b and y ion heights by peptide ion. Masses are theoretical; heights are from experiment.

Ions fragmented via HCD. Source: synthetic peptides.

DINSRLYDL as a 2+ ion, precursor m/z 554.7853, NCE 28
(132.102 16) <y1>
(229.118 23) <b2>
(247.129 25) <y2>
(343.161 3) <b3>
(410.192 3) <y3>
(489.238 2) <b8^2>
(523.276 1) <y4>
(586.294 10) <b5>
(679.377 5) <y5>
(699.378 14) <b6>
(766.409 17) <y6>
(862.442 34) <b7>
(880.452 100) <y7>
(977.469 33) <b8>

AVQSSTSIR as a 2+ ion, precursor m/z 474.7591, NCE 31
(171.113 25) <b2>
(175.119 14) <y1>
(288.203 6) <y2>
(299.171 8) <b3>
(375.235 21) <y3>
(386.203 2) <b4>
(389.706 3) <y7^2>
(476.283 18) <y4>
(563.315 41) <y5>
(650.347 100) <y6>
(778.405 89) <y7>

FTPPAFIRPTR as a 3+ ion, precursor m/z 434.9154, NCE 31
(175.119 6) <y1>
(249.123 10) <b2>
(373.219 3) <y3>
(395.240 2) <y6^2>
(430.759 8) <y7^2>
(479.285 100) <y8^2>
(527.811 98) <y9^2>
(578.335 5) <y10^2>
(860.510 1) <y7>
(957.563 3) <y8>

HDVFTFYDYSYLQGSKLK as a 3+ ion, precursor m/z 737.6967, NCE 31
(147.113 18) <y1>
(253.093 58) <b2>
(260.197 18) <y2>
(330.706 3) <y6^2>
(352.162 35) <b3>
(387.248 13) <y7^2>
(388.292 12) <y3>
(455.708 4) <b7^2>
(468.779 13) <y8^2>
(475.324 12) <y4>
(499.230 29) <b4>
(512.295 12) <y9^2>
(532.345 72) <y5>
(593.827 19) <y10^2>
(600.278 46) <b5>
(638.269 4) <b10^2>
(651.340 4) <y11^2>
(660.404 64) <y6>
(732.872 3) <y12^2>
(747.346 98) <b6>
(773.488 82) <y7>
(806.406 3) <y13^2>
(910.409 26) <b7>
(930.464 3) <y15^2>
(936.551 61) <y8>
(979.999 2) <y16^2>
(1023.583 77) <y9>
(1025.436 100) <b8>
(1037.512 4) <y17^2>
(1186.647 25) <y10>
(1188.500 8) <b9>
(1275.532 15) <b10>
(1301.674 22) <y11>
(1438.595 4) <b11>
(1464.737 8) <y12>

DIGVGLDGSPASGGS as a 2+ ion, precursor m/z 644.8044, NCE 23
(106.050 16) <y1>
(163.071 25) <y2>
(220.093 12) <y3>
(229.118 23) <b2>
(286.140 43) <b3>
(307.125 33) <y4>
(378.162 2) <y5>
(385.208 40) <b4>
(442.230 25) <b5>
(475.215 100) <y6>
(555.314 39) <b6>
(562.247 9) <y7>
(619.268 11) <y8>
(670.341 13) <b7>
(727.362 4) <b8>
(734.295 29) <y9>
(814.394 37) <b9>
(847.379 3) <y10>
(904.401 32) <y11>
(982.484 19) <b11>
(1060.491 9) <y13>
(1069.516 18) <b12>
(1126.537 10) <b13>
(1183.559 5) <b14>

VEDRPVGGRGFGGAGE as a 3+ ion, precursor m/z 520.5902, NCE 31
(148.060 49) <y1>
(205.082 44) <y2>
(229.118 5) <b2>
(276.119 2) <y3>
(483.759 2) <b9^2>
(500.246 3) <b4>
(512.270 2) <b10^2>
(585.804 3) <b11^2>
(608.813 5) <y13^2>
(614.315 6) <b12^2>
(642.826 56) <b13^2>
(666.326 28) <y14^2>
(678.344 91) <b14^2>
(706.855 100) <b15^2>
(730.847 30) <y15^2>
(864.396 2) <y10>

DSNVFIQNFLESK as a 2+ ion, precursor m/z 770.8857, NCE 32
(147.113 7) <y1>
(203.066 17) <b2>
(234.145 30) <y2>
(317.109 100) <b3>
(363.187 20) <y3>
(416.178 56) <b4>
(476.271 23) <y4>
(563.246 12) <b5>
(623.340 16) <y5>
(676.330 4) <b6>
(737.383 27) <y6>
(865.441 38) <y7>
(978.525 47) <y8>
(1065.500 1) <b9>
(1125.594 79) <y9>
(1224.662 9) <y10>

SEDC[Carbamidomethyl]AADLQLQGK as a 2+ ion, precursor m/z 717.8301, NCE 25
(147.113 6) <y1>
(204.134 69) <y2>
(217.082 50) <b2>
(332.109 38) <b3>
(332.193 44) <y3>
(445.277 48) <y4>
(492.139 20) <b4>
(552.279 15) <y10^2>
(563.177 27) <b5>
(573.336 36) <y5>
(609.793 21) <y11^2>
(634.214 17) <b6>
(674.314 2) <y12^2>
(686.420 37) <y6>
(749.241 14) <b7>
(801.446 70) <y7>
(862.325 12) <b8>
(872.484 100) <y8>
(943.521 62) <y9>
(990.383 9) <b9>
(1103.467 3) <b10>
(1103.551 16) <y10>
(1218.578 32) <y11>
(1231.526 7) <b11>
(1288.547 1) <b12>

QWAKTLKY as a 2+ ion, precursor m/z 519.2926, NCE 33
(182.081 100) <y1>
(310.176 82) <y2>
(315.145 13) <b2>
(326.705 3) <y5^2>
(362.224 7) <y6^2>
(386.182 7) <b3>
(423.260 13) <y3>
(428.756 31) <b7^2>
(455.263 9) <y7^2>
(524.308 25) <y4>
(615.325 6) <b5>
(652.403 24) <y5>
(723.440 69) <y6>
(728.409 13) <b6>
(909.519 15) <y7>